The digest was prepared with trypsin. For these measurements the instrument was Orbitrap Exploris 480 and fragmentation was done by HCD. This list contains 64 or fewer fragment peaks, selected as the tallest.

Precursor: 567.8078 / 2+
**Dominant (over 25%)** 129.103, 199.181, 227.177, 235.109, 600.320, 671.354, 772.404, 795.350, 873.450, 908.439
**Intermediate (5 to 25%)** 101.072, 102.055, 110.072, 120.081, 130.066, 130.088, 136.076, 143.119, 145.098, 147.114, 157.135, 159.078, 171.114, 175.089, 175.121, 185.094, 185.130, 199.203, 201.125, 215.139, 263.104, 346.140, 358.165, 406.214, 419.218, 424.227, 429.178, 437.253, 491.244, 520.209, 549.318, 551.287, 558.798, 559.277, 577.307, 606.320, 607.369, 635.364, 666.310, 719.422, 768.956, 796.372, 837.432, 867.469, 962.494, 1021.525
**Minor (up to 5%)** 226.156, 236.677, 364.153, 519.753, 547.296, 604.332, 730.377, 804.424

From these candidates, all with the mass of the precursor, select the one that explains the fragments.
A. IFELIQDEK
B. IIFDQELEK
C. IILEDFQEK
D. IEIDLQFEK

Chosen: C (IILEDFQEK). Ion matches (b and y): 2 for A, 4 for B, 7 for C and 3 for D.

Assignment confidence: 0.99
Matched peaks:
* 101.07 = Q immonium
* 102.06 = E immonium
* 120.08 = F immonium
* 129.10 = y1-H2O
* 130.09 = y1-NH3
* 147.11 = y1
* 199.18 = a2
* 227.18 = b2
* 358.17 = LED internal
* 520.21 = EDFQ internal
* 551.29 = y4
* 558.80 = parent-H2O²⁺
* 666.31 = y5
* 795.35 = y6
* 908.44 = y7
* 1021.53 = y8
Likely also present: DFTTAYYVR (2+, m/z 568.28): y1 175.12, b2 263.10, b3 364.15, y3 437.25, y4 600.32, y5 671.35, y6 772.40, y7 873.45